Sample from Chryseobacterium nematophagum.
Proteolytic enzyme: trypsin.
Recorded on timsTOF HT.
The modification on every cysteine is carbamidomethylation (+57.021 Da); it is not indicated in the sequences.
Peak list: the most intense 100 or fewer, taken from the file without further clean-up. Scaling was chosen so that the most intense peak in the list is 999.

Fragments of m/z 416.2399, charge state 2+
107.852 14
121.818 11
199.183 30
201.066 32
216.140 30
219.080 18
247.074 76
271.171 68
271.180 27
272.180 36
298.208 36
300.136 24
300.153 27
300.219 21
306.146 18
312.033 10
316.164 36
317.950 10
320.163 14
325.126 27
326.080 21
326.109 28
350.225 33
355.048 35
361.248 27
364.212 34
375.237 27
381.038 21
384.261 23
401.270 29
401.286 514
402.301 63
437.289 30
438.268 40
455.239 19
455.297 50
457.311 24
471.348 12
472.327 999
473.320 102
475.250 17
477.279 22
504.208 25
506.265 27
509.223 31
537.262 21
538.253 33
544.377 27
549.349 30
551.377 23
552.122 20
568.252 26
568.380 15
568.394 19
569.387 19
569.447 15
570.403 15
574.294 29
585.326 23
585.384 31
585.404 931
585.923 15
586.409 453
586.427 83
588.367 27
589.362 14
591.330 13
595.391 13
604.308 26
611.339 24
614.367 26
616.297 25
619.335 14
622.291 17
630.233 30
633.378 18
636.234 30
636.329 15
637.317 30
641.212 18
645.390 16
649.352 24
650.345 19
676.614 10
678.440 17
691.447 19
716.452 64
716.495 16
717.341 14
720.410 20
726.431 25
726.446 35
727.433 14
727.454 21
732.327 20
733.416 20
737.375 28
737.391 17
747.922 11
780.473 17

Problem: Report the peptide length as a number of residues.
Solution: Residues: 7.

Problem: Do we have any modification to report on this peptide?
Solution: None to report.

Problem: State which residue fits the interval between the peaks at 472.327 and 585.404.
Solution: A residue mass of 113.084, that of leucine or isoleucine (L/I), matches the observed gap of 113.077.

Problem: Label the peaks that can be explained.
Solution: 401.29: y3, 472.33: y4, 585.40: y5, 716.45: y6, 247.07: b2, 271.18: y2-NH3, 384.26: y3-NH3, 455.30: y4-NH3, 568.38: y5-NH3, 219.08: a2, 586.41: y5 13C

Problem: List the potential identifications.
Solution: DMLALIR
P(correct): 0.95
Also possible: none in contention

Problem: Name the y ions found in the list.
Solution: y3, y4, y5 and y6.